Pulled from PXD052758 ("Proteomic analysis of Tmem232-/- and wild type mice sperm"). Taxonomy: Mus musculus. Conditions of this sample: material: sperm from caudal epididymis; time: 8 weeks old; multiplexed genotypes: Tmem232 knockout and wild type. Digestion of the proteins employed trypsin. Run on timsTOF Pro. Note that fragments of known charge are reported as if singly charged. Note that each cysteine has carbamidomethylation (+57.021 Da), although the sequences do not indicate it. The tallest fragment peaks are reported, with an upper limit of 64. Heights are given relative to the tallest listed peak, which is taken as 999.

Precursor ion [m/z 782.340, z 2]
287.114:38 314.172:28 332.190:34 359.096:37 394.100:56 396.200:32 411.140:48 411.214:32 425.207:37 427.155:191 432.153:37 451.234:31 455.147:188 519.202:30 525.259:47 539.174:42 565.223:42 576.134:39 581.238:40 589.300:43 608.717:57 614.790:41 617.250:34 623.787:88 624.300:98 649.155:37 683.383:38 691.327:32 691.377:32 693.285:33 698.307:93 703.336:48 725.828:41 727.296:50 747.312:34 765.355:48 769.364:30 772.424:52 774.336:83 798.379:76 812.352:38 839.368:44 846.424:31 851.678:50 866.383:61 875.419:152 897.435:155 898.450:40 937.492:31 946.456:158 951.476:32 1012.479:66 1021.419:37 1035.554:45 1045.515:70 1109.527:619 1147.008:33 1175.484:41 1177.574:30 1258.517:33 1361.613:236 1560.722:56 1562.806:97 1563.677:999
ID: SDDHPDVVYETMR
Conf.: 99%
Calculated mass: 1562.6671 Da; Cleavages seen: 7 of 12; Observed mass: 1562.665 Da
Fragment ions:
  314.172 DVV internal
  427.155 a4
  455.147 b4
  614.790 y10-H2O^2
  623.787 y10^2
  798.379 y6
  897.435 y7
  1012.479 y8
  1109.527 y9
  1258.517 b11
  1361.613 y11
  1563.677 precursor